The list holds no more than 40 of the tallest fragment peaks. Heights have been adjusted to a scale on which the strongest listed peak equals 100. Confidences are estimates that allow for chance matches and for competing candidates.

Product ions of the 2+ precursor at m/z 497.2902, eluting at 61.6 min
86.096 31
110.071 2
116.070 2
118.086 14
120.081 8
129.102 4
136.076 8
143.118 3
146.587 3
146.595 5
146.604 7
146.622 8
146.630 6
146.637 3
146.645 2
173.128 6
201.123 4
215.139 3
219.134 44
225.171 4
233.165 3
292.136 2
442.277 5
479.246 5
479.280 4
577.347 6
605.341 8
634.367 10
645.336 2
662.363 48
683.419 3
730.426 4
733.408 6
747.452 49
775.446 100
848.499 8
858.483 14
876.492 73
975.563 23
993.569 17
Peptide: RLATYGITV 99%
Molecular formula: C45H76N12O13
Theoretical neutral mass: 992.5655 Da
Error: +0.4 ppm
Share of listed intensity explained: 80%
Bonds covered: 5 of 8
Protein: U5 small nuclear ribonucleoprotein 200 kDa helicase (SNRNP200, O75643)
Order not fixed by the main ion series: R1-T4
Annotation: 86.10 = imm. L/I | 118.09 = y1 | 136.08 = imm. Y | 201.12 = y2-H2O | 215.14 = internal-IT | 219.13 = y2 | 442.28 = b4 | 577.35 = a5 | 605.34 = b5 | 634.37 = a6 | 645.34 = b6-NH3 | 662.36 = b6 | 747.45 = a7 | 775.45 = b7 | 848.50 = a8 | 858.48 = b8-H2O | 876.49 = b8 | 993.57 = p

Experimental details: Material from Homo sapiens was analysed. Sample details: run type: fraction series; strain: SK-N-MC expressing HLA-A*02:01; material: cells; health: Ewing sarcoma; treatment: untreated; extract: HLA class I peptides (bb7.2 immunoprecipitation); fraction: 1. The analysis was done without digesting the sample with a protease. Data were collected on Orbitrap Fusion.